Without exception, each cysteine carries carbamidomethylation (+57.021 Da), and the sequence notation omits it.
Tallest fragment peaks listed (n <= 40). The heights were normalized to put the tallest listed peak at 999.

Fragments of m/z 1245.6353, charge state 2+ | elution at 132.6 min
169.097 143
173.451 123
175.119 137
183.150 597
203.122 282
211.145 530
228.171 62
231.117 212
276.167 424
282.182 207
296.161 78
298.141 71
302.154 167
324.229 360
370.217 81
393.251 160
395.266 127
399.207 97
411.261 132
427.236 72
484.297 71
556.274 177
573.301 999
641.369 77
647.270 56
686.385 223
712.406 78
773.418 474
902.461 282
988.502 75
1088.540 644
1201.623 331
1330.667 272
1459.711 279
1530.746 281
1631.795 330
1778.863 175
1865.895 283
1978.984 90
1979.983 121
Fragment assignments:
169.10	int(AP)
175.12	y1
183.15	int(PI-28)
203.12	a2
211.15	int(PI)
231.12	b2
276.17	y2
282.18	int(API)
298.14	int(PAE)
302.15	b3
324.23	int(PIL)
395.27	int(APIL)
399.21	b4
411.26	int(PILS)
556.27	y5-17
573.30	y5
686.39	y6
712.41	b7
773.42	y7
902.46	y8
1088.54	y9
1201.62	y10
1330.67	y11
1459.71	y12
1530.75	y13
1631.80	y14
1778.86	y15
1865.90	y16
1978.98	y17
1979.98	y17 13C
Sequence: MVAPILSFTAEEIWESLPAETR 0.50 / MVAPILSFTAEEIWESIPAETR 0.50
The I/L forms fit the peaks equally well.

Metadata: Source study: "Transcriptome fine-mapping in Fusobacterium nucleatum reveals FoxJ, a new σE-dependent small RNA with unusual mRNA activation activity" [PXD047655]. Derived from Fusobacterium nucleatum subsp. nucleatum ATCC 23726. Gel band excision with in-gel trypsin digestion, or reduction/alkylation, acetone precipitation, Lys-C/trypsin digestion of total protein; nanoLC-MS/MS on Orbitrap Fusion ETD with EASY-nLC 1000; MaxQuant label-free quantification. Recorded for this sample: strain: ATCC 23726; material: cells; genome: NZ_CP028109.1. Protein digestion was performed with trypsin. Acquisition: HCD on Orbitrap Fusion.